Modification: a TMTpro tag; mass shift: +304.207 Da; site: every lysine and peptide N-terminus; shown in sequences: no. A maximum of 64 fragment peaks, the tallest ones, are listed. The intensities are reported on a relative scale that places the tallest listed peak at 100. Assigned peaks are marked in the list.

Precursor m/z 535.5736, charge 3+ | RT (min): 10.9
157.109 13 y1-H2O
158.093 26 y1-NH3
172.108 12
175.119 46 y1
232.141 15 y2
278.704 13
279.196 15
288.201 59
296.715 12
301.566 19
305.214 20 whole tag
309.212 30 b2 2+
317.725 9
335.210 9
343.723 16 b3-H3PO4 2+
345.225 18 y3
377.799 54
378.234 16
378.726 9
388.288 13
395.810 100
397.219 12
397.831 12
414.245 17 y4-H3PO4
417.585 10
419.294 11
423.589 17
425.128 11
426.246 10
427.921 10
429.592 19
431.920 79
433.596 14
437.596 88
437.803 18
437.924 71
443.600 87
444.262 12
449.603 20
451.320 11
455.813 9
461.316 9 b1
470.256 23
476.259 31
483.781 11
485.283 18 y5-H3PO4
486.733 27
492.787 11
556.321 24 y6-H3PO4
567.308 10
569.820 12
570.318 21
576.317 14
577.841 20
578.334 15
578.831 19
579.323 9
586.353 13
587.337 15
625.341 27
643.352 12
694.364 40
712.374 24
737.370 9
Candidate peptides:
* RRS(ph)S(ph)AAS(ph)LGR 90%
Modifications: phosphorylation on S3, phosphorylation on S4 and phosphorylation on S7
Calculated monoisotopic mass: 1603.6959 Da
Mass error: +1.9 ppm
Share of listed intensity explained: 17%
Backbone bonds with an ion: 5 of 9
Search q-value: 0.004
Protein: Arf-GAP with GTPase, ANK repeat and PH domain-containing protein 2 (Agap2, Q3UHD9)
Position in protein: 1169-1178
Protein's organism: Mus musculus
Measured neutral mass: 1603.699 Da
Residues the ladder does not order: S3-S7

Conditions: Species: Mus musculus. The sample: material: brain. The proteins were cleaved with trypsin. Mass spectrometer Q Exactive HF, fragmentation HCD.